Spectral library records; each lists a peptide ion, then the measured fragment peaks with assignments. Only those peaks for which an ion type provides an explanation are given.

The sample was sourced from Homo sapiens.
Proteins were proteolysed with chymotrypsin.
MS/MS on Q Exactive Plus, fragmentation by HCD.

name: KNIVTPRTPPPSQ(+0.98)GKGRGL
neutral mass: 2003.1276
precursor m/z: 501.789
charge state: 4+
Peak m/e Intensity annotation
1 132.1017 73 y1
2 226.1181 37 b2-NH3
3 294.1836 77 y6^2
4 327.2022 41 b6^2
5 336.5362 28 b9^3
6 358.7059 29 y7^2
7 402.2469 43 y4
8 455.7781 31 b8^2
9 497.5333 74 precursor-NH3^4
10 497.7842 79 precursor-NH3^4 M+1
11 499.2778 25 y10^2
12 550.3068 35 y16^3
13 587.3635 26 y6
14 588.0018 38 y17^3
15 626.0198 24 y18^3
16 716.4068 41 y7
17 724.8975 47 y14^2
18 775.4236 75 y15^2
19 803.4381 51 y8
20 824.9576 100 y16^2
21 900.4902 40 y9
END
Match confidence: confident, 99%

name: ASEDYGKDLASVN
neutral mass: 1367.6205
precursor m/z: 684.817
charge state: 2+
Peak m/e Intensity annotation
1 102.0553 19 immonium E
2 131.0813 13 a2
3 133.0607 100 y1
4 136.0755 22 immonium Y
5 141.0657 12 b2-H2O
6 159.0762 20 b2
7 232.1288 22 y2
8 270.1072 12 b3-H2O
9 403.1451 14 b4
10 866.3469 14 b8
11 979.4356 16 b9
12 1119.4945 22 b11-H2O
13 1137.5010 17 b11
END
Match confidence: confident, 99%